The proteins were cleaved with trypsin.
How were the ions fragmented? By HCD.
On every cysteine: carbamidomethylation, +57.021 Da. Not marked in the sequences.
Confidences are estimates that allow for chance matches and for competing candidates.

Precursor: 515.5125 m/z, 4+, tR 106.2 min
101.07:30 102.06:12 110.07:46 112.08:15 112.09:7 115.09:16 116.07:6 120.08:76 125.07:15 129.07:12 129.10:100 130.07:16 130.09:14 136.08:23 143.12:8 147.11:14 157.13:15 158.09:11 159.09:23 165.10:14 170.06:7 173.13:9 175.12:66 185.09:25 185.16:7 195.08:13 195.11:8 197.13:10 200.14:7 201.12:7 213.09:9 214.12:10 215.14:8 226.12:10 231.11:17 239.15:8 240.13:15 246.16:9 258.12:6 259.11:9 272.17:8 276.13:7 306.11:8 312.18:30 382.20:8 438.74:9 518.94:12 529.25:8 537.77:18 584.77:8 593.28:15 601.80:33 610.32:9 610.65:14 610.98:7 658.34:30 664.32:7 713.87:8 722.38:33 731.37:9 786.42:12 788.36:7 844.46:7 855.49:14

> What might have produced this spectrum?
DPQFQKLQQWYREHR (very strong)

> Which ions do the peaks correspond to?
101.07,Imm-Q
102.06,Imm-E
110.07,Imm-H
112.09,Imm-R-NH3
120.08,Imm-F
136.08,Imm-Y
158.09,y1-NH3
159.09,Imm-W
175.12,y1
185.09,a2
195.08,b2-H2O
213.09,b2
226.12,internal PQ
276.13,internal QF
312.18,y2
529.25,y7-NH3++
537.77,y7++
593.28,y8-NH3++
601.80,y8++
658.34,y9++
713.87,y10-NH3++
722.38,y10++
786.42,y11++

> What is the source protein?
Glucose-6-phosphate isomerase (GPI, P06744), residues 7 to 21.

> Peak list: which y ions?
y1, y2, y7, y8, y9, y10 and y11.